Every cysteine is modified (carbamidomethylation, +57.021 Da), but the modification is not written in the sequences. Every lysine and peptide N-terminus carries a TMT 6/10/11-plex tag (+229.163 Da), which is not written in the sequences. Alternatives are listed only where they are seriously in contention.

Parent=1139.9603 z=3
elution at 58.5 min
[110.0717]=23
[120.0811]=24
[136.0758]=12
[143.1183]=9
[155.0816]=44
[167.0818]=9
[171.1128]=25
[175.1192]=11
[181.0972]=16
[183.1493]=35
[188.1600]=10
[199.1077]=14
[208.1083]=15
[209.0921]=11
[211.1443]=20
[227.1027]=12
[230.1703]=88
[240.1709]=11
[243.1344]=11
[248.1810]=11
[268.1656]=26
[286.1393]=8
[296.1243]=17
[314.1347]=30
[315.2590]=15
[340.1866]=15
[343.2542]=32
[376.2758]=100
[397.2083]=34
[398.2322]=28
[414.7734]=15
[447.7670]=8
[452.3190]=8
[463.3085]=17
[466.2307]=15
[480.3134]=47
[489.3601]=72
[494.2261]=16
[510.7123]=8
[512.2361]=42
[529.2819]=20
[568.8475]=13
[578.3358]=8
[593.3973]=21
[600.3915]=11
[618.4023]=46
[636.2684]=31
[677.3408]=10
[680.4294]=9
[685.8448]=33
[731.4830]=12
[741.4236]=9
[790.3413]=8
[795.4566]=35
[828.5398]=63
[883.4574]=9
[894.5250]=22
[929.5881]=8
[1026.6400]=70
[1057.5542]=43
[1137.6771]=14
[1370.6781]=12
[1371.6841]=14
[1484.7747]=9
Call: IHISDVM(+31.99)PTDLPGLEDLGVQPTPLELK [probable]
Cleavages seen: 15 of 26
Neutral mass: 3416.859 Da
Residues whose order the peaks leave open: P8-D10, L11-Q20
Fragment ions:
* 110.0717 = imm H
* 143.1183 = internal-GL-CO
* 155.0816 = internal-PG
* 171.1128 = internal-GL
* 181.0972 = internal-PT-H2O
* 183.1493 = internal-LP-CO
* 199.1077 = internal-PT
* 211.1443 = internal-LP
* 230.1703 = intact tag
* 243.1344 = internal-LE
* 268.1656 = internal-LPG
* 286.1393 = internal-DLG
* 296.1243 = internal-PTD-H2O
* 314.1347 = internal-PTD
* 315.2590 = a1
* 340.1866 = internal-PLE
* 343.2542 = b1
* 376.2758 = y1
* 397.2083 = internal-PGLE
* 398.2322 = b5^2
* 414.7734 = y5^2
* 447.7670 = b6^2
* 452.3190 = a2
* 480.3134 = b2
* 489.3601 = y2
* 512.2361 = internal-PGLED
* 529.2819 = b7^2
* 568.8475 = y8-H2O^2
* 593.3973 = b3
* 600.3915 = y3-H2O
* 618.4023 = y3
* 680.4294 = b4
* 685.8448 = b10^2
* 731.4830 = y4
* 795.4566 = b5
* 828.5398 = y5
* 894.5250 = b6
* 929.5881 = y6
* 1026.6400 = y7
* 1057.5542 = b7
* 1137.6771 = y8-NH3
* 1370.6781 = b10
* 1371.6841 = b10 iso1

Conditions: The sample material stems from Mus musculus. Recorded for this sample: strain: C57BL/6 background; material: tibialis anterior muscle; health: mixed: healthy and Duchenne muscular dystrophy models; time: 80 weeks of age; multiplexed genotypes: wild type, mdx, mdx52 (3 mice each); fraction: IEF fraction 24. The protease used was trypsin. Spectra were acquired by HCD fragmentation; the instrument was Q Exactive.